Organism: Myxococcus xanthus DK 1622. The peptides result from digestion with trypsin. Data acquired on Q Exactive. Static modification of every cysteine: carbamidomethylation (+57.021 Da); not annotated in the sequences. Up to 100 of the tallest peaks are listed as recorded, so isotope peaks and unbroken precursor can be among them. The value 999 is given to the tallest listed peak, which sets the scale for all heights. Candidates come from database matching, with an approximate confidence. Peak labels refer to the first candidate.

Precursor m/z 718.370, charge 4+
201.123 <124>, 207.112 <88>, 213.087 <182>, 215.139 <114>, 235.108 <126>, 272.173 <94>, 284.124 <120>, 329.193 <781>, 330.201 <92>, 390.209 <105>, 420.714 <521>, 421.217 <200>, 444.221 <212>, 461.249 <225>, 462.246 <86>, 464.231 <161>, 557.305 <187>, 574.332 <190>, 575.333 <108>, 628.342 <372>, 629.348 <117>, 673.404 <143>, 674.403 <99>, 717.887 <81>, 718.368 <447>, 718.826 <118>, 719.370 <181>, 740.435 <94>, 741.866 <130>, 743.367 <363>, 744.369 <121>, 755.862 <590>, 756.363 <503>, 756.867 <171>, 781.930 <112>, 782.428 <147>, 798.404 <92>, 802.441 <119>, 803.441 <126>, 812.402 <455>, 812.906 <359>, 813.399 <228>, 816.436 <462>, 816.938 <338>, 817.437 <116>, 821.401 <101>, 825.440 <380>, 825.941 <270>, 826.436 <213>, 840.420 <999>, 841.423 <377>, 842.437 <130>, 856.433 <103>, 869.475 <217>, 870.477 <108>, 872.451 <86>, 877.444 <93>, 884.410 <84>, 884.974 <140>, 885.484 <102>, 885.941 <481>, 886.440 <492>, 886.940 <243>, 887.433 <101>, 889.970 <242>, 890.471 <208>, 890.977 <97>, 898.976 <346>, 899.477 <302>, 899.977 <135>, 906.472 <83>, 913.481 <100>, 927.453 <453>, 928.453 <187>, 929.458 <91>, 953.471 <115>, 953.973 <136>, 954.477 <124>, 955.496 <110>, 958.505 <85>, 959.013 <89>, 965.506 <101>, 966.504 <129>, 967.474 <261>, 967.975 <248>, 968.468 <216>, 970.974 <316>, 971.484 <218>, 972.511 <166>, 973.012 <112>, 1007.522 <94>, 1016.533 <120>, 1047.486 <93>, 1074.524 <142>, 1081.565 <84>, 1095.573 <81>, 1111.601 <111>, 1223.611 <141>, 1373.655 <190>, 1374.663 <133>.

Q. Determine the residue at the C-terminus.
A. Arginine [R].

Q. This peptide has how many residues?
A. 27 residues.

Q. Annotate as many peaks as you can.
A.
  272.173 y_2
  329.193 y_3
  444.221 y_4
  557.305 y_5
  628.342 y_6
  743.367 y_7
  840.420 y_8
  420.714 y_8²⁺
  927.453 y_9
  464.231 y_9²⁺
  1074.524 y_10
  856.433 b_8
  955.496 b_9
  1111.601 b_10
  781.930 b_15²⁺
  825.440 b_16²⁺
  898.976 b_17²⁺
  972.511 b_18²⁺
  816.436 b_16-H2O²⁺
  889.970 b_17-H2O²⁺
  1007.522 b_19-NH3²⁺
  718.368 precursor⁴⁺
  201.123 internal TV
  207.112 internal SF-CO
  213.087 internal PD
  235.108 internal SF
  284.124 internal PDA
  421.217 y_8²⁺ M+1
  629.348 y_6 M+1
  744.369 y_7 M+1
  782.428 b_15²⁺ M+1
  816.938 b_16-H2O²⁺ M+1
  817.437 b_16-H2O²⁺ M+2
  825.941 b_16²⁺ M+1
  826.436 b_16²⁺ M+2
  841.423 y_8 M+1
  890.471 b_17-H2O²⁺ M+1
  890.977 b_17-H2O²⁺ M+2
  899.477 b_17²⁺ M+1
  899.977 b_17²⁺ M+2
  928.453 y_9 M+1
  929.458 y_9 M+2
  973.012 b_18²⁺ M+1

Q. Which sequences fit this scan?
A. AGYTVQVHVRPGSPLSFFSPDALDGPR
Confidence: very strong, 99%
Alternative assignments: -